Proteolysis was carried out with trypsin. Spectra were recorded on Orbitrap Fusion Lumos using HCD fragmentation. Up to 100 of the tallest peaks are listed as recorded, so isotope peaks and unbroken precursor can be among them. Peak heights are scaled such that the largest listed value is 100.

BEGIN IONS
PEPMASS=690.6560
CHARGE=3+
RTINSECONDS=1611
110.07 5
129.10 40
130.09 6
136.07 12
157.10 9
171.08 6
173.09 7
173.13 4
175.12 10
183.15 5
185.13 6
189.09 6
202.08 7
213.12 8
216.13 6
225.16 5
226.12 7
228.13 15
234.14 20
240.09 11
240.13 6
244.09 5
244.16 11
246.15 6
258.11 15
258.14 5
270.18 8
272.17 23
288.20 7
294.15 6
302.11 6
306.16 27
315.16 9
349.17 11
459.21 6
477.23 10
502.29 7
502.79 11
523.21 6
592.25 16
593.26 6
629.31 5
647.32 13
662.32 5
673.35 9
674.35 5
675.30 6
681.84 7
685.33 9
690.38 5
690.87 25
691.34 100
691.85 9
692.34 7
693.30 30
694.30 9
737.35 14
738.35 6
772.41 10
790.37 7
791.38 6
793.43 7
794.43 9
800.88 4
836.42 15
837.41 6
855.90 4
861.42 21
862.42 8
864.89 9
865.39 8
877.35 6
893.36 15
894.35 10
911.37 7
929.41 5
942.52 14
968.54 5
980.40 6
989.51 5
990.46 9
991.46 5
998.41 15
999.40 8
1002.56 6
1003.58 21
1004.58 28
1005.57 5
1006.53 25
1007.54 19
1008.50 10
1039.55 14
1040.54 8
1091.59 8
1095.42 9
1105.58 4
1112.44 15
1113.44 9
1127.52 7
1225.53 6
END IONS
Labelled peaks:
175.12: y1
306.16: y2
662.32: y5
790.37: y6
861.42: y7
990.46: y8
1127.52: y9
685.33: y11^2
864.89: y14^2
929.41: y15^2
213.12: b2
855.90: y14-H2O^2
185.13: a2
110.07: imm. H
862.42: y7 13C
865.39: y14^2 13C
991.46: y8 13C
First choice: (+27.99)-ALEEETKNHEAQIQDMR [very low]
Observed mass: 2068.946 Da